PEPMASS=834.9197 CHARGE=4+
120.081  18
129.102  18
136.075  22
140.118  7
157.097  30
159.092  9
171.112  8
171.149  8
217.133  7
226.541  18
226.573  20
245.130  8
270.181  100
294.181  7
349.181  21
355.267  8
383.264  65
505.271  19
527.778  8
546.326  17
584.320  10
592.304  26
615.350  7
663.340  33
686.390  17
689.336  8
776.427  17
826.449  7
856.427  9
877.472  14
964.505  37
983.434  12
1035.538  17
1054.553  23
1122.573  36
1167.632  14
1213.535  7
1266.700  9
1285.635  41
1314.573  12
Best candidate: VVLQRDDVELVAVNDPFITTEYMTYMFK - high, 90%
Modifications: none
Elemental formula: C152H234N34O46S2
Mass error: +1.2 ppm
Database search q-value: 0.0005
Residues whose order the peaks leave open: V1-D7, V8-E9, A12-I18, T20-E21, Y22-M23, T24-M26, F27-K28
What each peak is:
120.08  Imm-F
129.10  y1-H2O
136.08  Imm-Y
171.15  a2
270.18  VAV internal
294.18  y2
383.26  LVAV internal
527.78  b9^2+
584.32  b10^2+
689.34  y5
826.45  b7
983.43  y7
1054.55  b9
1167.63  b10
1213.54  y9
1266.70  b11
1314.57  y10

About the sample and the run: Derived from Arabidopsis thaliana. Digestion enzyme: trypsin. MS instrument: Orbitrap Exploris 480 | fragmentation: HCD.